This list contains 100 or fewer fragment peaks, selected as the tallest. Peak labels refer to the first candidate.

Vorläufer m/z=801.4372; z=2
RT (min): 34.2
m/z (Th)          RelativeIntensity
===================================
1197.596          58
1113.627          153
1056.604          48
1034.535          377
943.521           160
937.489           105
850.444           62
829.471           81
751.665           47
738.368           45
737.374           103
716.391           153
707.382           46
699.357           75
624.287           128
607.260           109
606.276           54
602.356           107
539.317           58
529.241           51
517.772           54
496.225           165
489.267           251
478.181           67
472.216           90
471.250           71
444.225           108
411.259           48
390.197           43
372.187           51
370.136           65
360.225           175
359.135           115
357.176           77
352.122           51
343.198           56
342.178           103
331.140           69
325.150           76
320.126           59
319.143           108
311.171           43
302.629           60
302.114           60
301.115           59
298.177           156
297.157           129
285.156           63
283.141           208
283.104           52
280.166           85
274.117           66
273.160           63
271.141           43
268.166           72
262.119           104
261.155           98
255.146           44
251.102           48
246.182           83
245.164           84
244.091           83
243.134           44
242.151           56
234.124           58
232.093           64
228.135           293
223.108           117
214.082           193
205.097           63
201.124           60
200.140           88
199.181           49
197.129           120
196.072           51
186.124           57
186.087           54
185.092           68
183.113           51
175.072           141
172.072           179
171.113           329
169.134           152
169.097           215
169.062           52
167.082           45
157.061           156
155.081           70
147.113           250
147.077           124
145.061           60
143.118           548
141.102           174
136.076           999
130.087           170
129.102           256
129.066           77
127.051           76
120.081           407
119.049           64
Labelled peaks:
* 147.113 = y1
* 246.182 = y2
* 360.225 = y3
* 489.267 = y4
* 602.356 = y5
* 716.391 = y6
* 829.471 = y7
* 943.521 = y8
* 1056.604 = y9
* 171.113 = b2
* 228.135 = b3
* 342.178 = b4
* 129.102 = y1-H2O
* 130.087 = y1-NH3
* 343.198 = y3-NH3
* 707.382 = y13-H2O²⁺
* 325.150 = b4-NH3
* 472.216 = b5-NH3
* 529.241 = b6-NH3
* 143.118 = a2
* 200.140 = a3
* 271.141 = internal-VGN
* 285.156 = internal-GLN
* 319.143 = internal-GNF
* 357.176 = internal-NIE
* 120.081 = immonium F
Peptide call: AVGNFGLNLNIENVK (prob. 99%)
Calculated mass: 1600.8573 Da
Intensity explained: 35%
Bonds covered: 12 of 14
Organism: Plasmodium falciparum

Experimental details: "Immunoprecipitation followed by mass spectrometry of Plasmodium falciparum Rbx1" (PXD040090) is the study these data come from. Taxon: Plasmodium falciparum 3D7. Sample details: genotype: episomal PfRbx1-myc expression; treatment: Myc-Trap immunoprecipitation; extract: anti-Myc immunoprecipitate eluate. Protein cleavage by trypsin. Which instrument and fragmentation? Q Exactive HF and HCD.